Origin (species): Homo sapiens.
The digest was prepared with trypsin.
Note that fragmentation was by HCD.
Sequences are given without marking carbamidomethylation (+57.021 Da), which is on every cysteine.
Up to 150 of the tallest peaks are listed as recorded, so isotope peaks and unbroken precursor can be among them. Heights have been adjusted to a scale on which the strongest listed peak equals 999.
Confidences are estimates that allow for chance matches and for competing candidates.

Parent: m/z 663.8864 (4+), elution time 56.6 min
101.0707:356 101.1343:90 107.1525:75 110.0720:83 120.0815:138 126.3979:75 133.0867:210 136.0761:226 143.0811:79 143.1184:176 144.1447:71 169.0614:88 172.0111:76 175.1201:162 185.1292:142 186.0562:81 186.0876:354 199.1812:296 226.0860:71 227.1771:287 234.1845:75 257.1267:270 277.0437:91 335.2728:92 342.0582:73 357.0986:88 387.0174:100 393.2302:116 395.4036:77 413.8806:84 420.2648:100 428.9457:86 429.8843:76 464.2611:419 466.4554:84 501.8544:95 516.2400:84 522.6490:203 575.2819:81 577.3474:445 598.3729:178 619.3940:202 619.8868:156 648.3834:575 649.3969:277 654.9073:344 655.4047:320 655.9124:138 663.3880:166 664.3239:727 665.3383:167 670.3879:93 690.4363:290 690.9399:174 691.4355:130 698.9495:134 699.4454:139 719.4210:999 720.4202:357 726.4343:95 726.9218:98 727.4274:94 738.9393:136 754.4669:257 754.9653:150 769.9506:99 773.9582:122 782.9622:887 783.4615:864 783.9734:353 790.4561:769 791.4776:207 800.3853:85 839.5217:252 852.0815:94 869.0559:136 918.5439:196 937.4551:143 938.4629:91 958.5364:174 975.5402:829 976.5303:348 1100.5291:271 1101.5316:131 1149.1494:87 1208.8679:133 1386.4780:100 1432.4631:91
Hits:
* GRLDGKVIILTAAAQGIGQAAALAFAR [99%]
Modifications: none | Formula: C118H202N36O33 | Monoisotopic mass: 2651.5235 Da | Explained intensity: 58% | Protein: Dehydrogenase/reductase SDR family member 6 (BDH2, Q9BUT1) | Protein positions: 2-28 | Species: Homo sapiens
Peak annotations: 101.0707 immonium Q | 120.0815 immonium F | 143.0811 internal AA | 175.1201 y1 | 185.1292 internal AL | 186.0876 internal QG | 199.1812 internal II-28 | 227.1771 internal II | 257.1267 internal AQG | 393.2302 y3 | 420.2648 b8^2 | 464.2611 y4 | 577.3474 y5 | 619.3940 b12^2 | 648.3834 y6 | 654.9073 b13^2 | 655.4047 b13^2 iso1 | 655.9124 b13^2 iso2 | 690.4363 b14^2 | 690.9399 b14^2 iso1 | 691.4355 b14^2 iso2 | 719.4210 y7 | 720.4202 y7 iso1 | 726.4343 b7 | 754.4669 b15^2 | 754.9653 b15^2 iso1 | 773.9582 b16-18^2 | 782.9622 b16^2 | 783.4615 b16^2 iso1 | 790.4561 y8 | 839.5217 b8 | 975.5402 y10